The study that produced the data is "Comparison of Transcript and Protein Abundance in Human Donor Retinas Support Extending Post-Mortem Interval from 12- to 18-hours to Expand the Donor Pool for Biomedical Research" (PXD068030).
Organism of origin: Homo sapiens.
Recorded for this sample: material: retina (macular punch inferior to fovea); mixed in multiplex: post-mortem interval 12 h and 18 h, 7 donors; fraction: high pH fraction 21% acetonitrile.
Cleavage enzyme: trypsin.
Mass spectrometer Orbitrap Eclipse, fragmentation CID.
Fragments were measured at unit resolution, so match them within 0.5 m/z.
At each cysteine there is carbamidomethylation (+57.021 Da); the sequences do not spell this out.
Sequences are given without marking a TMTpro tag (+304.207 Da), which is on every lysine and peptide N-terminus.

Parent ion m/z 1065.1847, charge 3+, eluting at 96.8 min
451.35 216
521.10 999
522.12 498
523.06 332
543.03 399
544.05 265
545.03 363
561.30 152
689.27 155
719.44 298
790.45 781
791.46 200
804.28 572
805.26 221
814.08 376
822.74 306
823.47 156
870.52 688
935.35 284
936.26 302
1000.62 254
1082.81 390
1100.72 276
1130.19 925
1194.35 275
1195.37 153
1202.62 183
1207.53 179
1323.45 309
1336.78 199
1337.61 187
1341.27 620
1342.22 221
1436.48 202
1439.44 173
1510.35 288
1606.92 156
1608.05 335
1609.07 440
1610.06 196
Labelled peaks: 561.30 (y5), 689.27 (y6), 719.44 (b4), 790.45 (b5), 791.46 (b5 M+1), 804.28 (y7), 805.26 (y7 M+1), 814.08 (b13-H2O++), 822.74 (b13++), 870.52 (b14-H2O++), 935.35 (y8), 936.26 (b15++), 1000.62 (b7), 1130.19 (b18++), 1194.35 (y10), 1195.37 (y10 M+1), 1202.62 (y21++), 1323.45 (y11), 1436.48 (y12), 1510.35 (b25++)
Suggested sequence: DISVAPLNADDQTLLEQMMDQDDGVR, 90%
Calculated mass: 3192.5239 Da; Precursor mass error: +2.6 ppm; Bonds covered: 12 of 25; Protein: Solute carrier family 53 member 1 (XPR1, Q9UBH6); Protein positions: 628-653; Precursor neutral mass: 3192.532 Da